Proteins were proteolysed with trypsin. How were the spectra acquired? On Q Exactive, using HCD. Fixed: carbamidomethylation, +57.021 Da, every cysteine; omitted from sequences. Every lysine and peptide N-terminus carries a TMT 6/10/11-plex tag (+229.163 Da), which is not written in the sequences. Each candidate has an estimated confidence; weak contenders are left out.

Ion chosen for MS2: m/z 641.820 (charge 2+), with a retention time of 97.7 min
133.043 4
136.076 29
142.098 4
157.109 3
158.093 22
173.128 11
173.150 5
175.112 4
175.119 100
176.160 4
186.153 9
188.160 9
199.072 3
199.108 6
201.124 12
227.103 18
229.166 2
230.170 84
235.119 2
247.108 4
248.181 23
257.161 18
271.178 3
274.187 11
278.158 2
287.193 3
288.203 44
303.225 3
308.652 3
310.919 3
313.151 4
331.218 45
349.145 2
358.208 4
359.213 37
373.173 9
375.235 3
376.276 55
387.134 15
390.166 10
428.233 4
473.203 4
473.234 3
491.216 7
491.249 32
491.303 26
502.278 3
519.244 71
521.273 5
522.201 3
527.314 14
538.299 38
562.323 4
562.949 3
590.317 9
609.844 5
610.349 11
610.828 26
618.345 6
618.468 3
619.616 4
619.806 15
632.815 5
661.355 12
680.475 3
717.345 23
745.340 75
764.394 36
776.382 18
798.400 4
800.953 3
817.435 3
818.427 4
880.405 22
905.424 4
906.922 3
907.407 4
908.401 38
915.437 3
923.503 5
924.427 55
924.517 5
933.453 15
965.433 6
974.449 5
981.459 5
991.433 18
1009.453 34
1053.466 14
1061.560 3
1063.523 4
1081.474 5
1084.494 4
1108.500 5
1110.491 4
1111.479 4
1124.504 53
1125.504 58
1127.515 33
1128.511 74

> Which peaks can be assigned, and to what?
175.119 y1, 230.170 whole tag, 745.340 b4, 519.244 b2, 924.427 y7, 331.218 a1, 908.401 b5, 538.299 y4, 359.213 b1, 764.394 y6, 1009.453 b6, 491.249 a2, 136.076 imm(Y), 717.345 a4, 158.093 y1-NH3, 880.405 a5, 257.161 y2-NH3, 991.433 b6-H2O, 227.103 internal PE, 387.134 internal CPE, 201.124 internal TV, 274.187 y2, 173.128 internal TV-CO, 390.166 internal PEY, 491.216 internal PEYT, 199.108 internal PE-CO, 521.273 y4-NH3, 981.459 a6, 632.815 prec-H2O²⁺, 133.043 imm(C(cam)), 358.208 y3-NH3, 907.407 y7-NH3, 157.109 y1-H2O, 375.235 y3

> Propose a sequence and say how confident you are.
ECPEYTVR
Chance of being right: 99%

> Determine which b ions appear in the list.
b1, b2, b4, b5 and b6.

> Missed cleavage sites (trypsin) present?
The peptide contains none.

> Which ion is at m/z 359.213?
That peak, m/z 359.213, is b1: the first residue (E), charge 1+.

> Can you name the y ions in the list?
y1, y2, y3, y4, y6 and y7.